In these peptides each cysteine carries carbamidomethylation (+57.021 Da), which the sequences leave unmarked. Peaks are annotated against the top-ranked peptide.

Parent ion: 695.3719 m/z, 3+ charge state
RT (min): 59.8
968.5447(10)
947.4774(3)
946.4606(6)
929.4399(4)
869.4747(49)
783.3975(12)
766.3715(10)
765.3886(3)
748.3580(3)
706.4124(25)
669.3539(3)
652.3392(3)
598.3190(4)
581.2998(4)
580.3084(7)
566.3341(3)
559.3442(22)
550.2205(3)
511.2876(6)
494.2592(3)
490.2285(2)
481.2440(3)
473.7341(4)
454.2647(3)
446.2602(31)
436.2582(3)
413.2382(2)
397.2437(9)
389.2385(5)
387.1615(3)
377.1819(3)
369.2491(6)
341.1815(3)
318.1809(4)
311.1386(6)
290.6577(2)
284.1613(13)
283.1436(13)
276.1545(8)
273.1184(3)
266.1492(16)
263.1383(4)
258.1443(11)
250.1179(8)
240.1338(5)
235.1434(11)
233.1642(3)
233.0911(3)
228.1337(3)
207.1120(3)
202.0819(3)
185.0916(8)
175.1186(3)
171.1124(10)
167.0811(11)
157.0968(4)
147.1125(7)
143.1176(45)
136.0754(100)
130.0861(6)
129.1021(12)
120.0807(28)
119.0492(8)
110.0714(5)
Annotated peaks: 147.1125 y1 +K | 276.1545 y2 +E | 389.2385 y3 +L | 446.2602 y4 +G | 559.3442 y5 +L | 706.4124 y6 +F | 869.4747 y7 +Y | 968.5447 y8 +V | 171.1124 b2 +GI | 454.2647 b5 +PSV | 129.1021 y1-H2O | 130.0861 y1-NH3 | 258.1443 y2-H2O | 436.2582 b5-H2O | 143.1176 a2 | 157.0968 PS-CO internal | 167.0811 PS-H2O internal | 185.0916 PS internal | 202.0819 NS internal | 228.1337 IN internal | 235.1434 YV-CO internal | 263.1383 YV internal | 266.1492 PSV-H2O internal | 273.1184 NSA internal | 283.1436 YF-CO internal | 284.1613 PSV internal | 311.1386 YF internal | 318.1809 FLG internal | 377.1819 NYV internal | 387.1615 NSAN internal | 397.2437 IPSV internal | 413.2382 LGLE internal | 481.2440 YFLG internal | 511.2876 PSVIN internal | 598.3190 PSVINS internal | 120.0807 immonium F | 136.0754 immonium Y
Suggested sequence: GIPSVINSANYVYFLGLEK (confident, 99%)
Calculated monoisotopic mass: 2083.0990 Da
Explained intensity: 81%
Cleavages seen: 10 of 18
From protein: Geranylgeranyl pyrophosphate synthase (GGPS1, O95749)
Protein's organism: Homo sapiens
Neutral mass: 2083.094 Da
Order taken from the database: G1-I2, P3-V5, I6-Y11

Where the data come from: The sample was taken from Homo sapiens. Fragmentation mode: HCD.